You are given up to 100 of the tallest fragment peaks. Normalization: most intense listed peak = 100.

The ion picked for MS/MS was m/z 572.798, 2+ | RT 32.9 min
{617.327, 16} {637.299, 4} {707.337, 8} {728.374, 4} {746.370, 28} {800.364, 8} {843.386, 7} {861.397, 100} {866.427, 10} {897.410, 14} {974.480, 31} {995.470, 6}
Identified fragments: y5 617.327 | y6 746.370 | y7 861.397 | y8 974.480 | y7-H2O 843.386
Best candidate: GLIDEEELAR [90%]
Calculated mass: 1143.5772 Da
Explained intensity: 77%
Bond coverage: 4 of 9
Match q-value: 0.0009
Measured neutral mass: 1143.581 Da

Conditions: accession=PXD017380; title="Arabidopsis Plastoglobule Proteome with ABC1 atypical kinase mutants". Source species: Arabidopsis thaliana. Sample details: strain: Col-0; time: 2.5 weeks growth; medium: soil, 16 hour photoperiod. The digest was prepared with trypsin. What were the spectra measured on? Q Exactive.